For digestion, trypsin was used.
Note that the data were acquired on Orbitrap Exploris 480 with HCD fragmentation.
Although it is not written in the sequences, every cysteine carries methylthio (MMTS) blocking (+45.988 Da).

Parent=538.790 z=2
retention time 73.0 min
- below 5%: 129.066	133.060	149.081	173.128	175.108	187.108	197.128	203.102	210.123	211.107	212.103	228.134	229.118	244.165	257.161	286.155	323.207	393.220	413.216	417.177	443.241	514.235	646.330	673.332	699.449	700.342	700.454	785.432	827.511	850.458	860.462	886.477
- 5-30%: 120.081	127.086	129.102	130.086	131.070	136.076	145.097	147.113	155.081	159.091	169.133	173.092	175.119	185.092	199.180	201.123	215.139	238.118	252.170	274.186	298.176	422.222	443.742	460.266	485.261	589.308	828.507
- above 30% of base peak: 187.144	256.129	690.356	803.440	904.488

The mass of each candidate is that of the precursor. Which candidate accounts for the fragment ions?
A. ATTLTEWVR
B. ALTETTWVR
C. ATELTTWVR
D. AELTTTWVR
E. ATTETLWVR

Select A (ATTLTEWVR).

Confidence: 0.99
Interpreted peaks:
a2: 145.097
b2-H2O: 155.081
immonium W: 159.091
b2: 173.092
int. TT-CO: 175.108
y1: 175.119
int. TT-H2O: 185.092
int. TL-CO: 187.144
int. TL-H2O: 197.128
int. TT: 203.102
int. TL: 215.139
b3-H2O: 256.129
y2-NH3: 257.161
y2: 274.186
y4-H2O++: 286.155
y6-H2O++: 393.220
int. TEW: 417.177
y3-NH3: 443.241
y7-H2O++: 443.742
y3: 460.266
y4: 589.308
y5-NH3: 673.332
y5: 690.356
y6-H2O: 785.432
y6: 803.440
y7-H2O: 886.477
y7: 904.488